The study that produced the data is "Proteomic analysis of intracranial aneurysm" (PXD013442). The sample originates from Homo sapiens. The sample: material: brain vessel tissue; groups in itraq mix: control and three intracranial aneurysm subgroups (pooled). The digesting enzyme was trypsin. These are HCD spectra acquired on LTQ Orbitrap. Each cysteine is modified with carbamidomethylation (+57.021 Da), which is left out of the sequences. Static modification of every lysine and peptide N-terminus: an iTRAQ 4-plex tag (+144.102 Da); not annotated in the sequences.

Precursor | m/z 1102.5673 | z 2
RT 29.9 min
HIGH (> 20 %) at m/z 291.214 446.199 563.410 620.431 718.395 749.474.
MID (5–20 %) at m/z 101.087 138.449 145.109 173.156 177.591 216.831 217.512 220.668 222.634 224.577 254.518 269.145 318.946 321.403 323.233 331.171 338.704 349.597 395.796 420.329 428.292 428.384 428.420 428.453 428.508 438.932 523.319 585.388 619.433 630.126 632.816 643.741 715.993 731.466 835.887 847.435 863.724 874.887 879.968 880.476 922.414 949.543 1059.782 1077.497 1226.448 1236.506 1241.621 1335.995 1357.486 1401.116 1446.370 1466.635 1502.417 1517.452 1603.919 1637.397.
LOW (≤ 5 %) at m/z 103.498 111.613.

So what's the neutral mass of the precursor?
2203.120 Da, from (m/z − 1.00728) × 2.

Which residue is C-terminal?
Lysine, written K.

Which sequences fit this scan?
ADDKETCFAEEGKK
Certainty: 99%
Other possibilities: none in contention

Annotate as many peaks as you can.
y1 (291.214), y2 (563.410), y3 (620.431), y4 (749.474), y6 (949.543), y11^2 (879.968), b2 (331.171), b3 (446.199), b4 (718.395), b5 (847.435), y4-18 (731.466), whole tag (145.109), y11^2+i (880.476)

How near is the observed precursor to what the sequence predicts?
The calculated m/z comes out at 1102.5712, for an error of -3.5 ppm.

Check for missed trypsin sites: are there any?
Missed cleavage count: 2; located after K4 and K13.